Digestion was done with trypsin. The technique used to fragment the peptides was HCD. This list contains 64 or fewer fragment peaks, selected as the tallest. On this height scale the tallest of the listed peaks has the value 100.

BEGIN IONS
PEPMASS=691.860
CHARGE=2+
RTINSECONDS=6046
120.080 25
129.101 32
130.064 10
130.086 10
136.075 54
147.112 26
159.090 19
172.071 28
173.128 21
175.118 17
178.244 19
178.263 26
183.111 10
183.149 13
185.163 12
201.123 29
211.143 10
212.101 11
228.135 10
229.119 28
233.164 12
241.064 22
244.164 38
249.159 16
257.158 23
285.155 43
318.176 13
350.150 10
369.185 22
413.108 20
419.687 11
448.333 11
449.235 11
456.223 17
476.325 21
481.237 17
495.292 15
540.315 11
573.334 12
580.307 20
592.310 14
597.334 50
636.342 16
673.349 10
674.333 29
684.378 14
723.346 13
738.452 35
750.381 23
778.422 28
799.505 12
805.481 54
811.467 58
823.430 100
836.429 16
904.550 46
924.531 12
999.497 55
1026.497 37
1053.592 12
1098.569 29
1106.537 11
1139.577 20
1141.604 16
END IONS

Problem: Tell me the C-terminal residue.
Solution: K (lysine).

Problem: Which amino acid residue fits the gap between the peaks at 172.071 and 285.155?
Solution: A difference of 113.084 is observed; it matches leucine or isoleucine (L/I), residue mass 113.084.

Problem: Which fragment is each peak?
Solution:
immonium F: 120.080
y1-H2O: 129.101
y1-NH3: 130.086
immonium Y: 136.075
y1: 147.112
b2: 172.071
y2: 244.164
a3: 257.158
b3: 285.155
y5: 592.310
y6: 723.346
y7: 836.429
y8: 999.497
y9: 1098.569

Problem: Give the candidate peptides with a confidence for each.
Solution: GNIVYIMNSFPK (firm, 99%)